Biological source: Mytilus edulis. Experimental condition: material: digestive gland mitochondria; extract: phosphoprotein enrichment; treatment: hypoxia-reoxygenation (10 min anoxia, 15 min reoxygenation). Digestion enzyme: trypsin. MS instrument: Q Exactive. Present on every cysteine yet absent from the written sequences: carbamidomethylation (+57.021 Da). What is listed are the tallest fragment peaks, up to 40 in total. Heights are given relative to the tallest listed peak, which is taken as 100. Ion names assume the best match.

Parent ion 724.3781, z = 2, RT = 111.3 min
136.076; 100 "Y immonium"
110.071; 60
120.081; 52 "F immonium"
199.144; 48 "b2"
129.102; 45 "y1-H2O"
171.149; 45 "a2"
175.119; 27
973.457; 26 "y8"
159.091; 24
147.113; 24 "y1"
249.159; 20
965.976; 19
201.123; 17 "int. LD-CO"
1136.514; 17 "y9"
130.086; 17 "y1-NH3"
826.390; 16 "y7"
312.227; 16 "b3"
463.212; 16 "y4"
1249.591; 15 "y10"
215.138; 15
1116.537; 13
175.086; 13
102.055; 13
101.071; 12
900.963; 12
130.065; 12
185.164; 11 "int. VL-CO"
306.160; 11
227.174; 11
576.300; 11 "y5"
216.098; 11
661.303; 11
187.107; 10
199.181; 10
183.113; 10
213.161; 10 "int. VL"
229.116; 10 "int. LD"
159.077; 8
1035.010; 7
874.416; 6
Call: VVLYFSYLDNSK
Reliability: confident
Modified residues: none
Monoisotopic mass: 1446.7395 Da
Error: +1.5 ppm
Bonds covered: 7 of 11
Protein: CD109 (MEDL_2887, A0A8S3PUP2)
Organism: Mytilus edulis
Observed mass: 1446.742 Da